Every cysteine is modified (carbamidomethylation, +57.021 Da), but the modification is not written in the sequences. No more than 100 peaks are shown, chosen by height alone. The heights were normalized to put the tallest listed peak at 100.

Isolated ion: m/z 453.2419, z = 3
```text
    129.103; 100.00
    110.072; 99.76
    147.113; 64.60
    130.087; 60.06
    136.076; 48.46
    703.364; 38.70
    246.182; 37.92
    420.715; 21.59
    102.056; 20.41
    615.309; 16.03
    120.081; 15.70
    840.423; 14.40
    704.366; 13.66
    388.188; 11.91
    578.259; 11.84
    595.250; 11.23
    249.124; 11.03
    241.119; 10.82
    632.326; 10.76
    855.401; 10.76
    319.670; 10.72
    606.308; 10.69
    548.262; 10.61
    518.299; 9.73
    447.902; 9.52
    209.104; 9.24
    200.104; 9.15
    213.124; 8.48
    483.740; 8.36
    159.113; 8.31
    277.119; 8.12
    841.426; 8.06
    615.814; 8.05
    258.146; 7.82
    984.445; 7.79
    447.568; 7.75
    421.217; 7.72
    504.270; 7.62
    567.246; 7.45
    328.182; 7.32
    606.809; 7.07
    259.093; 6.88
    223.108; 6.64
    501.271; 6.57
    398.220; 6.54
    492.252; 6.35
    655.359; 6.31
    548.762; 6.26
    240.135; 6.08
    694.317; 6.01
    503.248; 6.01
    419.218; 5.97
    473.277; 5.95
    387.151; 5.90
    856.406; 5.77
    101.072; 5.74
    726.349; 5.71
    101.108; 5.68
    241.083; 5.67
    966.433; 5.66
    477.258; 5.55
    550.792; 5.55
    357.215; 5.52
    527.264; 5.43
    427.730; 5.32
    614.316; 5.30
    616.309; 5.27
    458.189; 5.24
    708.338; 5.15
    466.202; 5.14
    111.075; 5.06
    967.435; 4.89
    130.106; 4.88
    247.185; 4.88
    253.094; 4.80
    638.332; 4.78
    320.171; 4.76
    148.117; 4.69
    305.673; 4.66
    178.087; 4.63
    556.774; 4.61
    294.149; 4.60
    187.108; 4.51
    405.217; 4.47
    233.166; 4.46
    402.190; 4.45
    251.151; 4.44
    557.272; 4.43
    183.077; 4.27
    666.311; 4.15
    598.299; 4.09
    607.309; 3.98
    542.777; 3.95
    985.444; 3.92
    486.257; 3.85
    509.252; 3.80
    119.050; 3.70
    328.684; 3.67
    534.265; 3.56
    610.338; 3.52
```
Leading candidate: KEFLHAQEEVK, high, 99%
Modified residues: none
Formula: C61H96N16O19
Theoretical neutral mass: 1356.7038 Da
Error: +0.1 ppm
Bond coverage: 10 of 10
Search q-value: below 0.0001
From protein: 26S proteasome regulatory subunit 6B (psmc4, A0A8C4DJ09)
Protein positions: 56-66
Residues the ladder does not order: none
Fragment assignments: Q immonium at 101.07, a1 at 101.11, E immonium at 102.06, H immonium at 110.07, H immonium isotope at 111.08, F immonium at 120.08, y1-H2O at 129.10, y1-NH3 at 130.09, y1-H2O isotope at 130.11, y1 at 147.11, y1 isotope at 148.12, int. AQ at 200.10, int. HA at 209.10, b2-H2O at 240.14, int. EE-H2O at 241.08, b2-NH3 at 241.12, y2 at 246.18, y2 isotope at 247.19, int. EF-CO at 249.12, int. LH at 251.15, b2 at 258.15, int. EE at 259.09, int. EF at 277.12, b5-NH3++ at 319.67, b5-NH3++ isotope at 320.17, b5++ at 328.18, b5++ isotope at 328.68, y3-H2O at 357.22, int. QEE at 387.15, b3-NH3 at 388.19, int. FLH at 398.22, b3 at 405.22, b7-NH3++ at 419.22, y7++ at 420.72, y7++ isotope at 421.22, b7++ at 427.73, precursor-NH3+++ at 447.57, precursor-NH3+++ isotope at 447.90, int. AQEE at 458.19, int. HAQE at 466.20, y8++ at 477.26, b8-NH3++ at 483.74, y4-H2O at 486.26, b8++ at 492.25, b4-NH3 at 501.27, y4 at 504.27, b4 at 518.30, int. EFLH at 527.26, b9-NH3++ at 548.26, b9-NH3++ isotope at 548.76, y9++ at 550.79, b9++ at 556.77, b9++ isotope at 557.27, b10++ at 606.31, b10++ isotope at 606.81, b10++ 2nd isotope at 607.31, y5-H2O at 614.32, y10++ at 615.31, y10++ isotope at 615.81, y5 at 632.33, b5-NH3 at 638.33, b5 at 655.36, y6 at 703.36, y6 isotope at 704.37, y7 at 840.42, y7 isotope at 841.43

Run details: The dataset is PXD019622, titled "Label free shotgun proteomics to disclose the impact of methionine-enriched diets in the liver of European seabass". The sample derives from Dicentrarchus labrax. Recorded for this sample: material: liver; time: 85 days of feeding. The digest was prepared with trypsin. MS instrument: Q Exactive.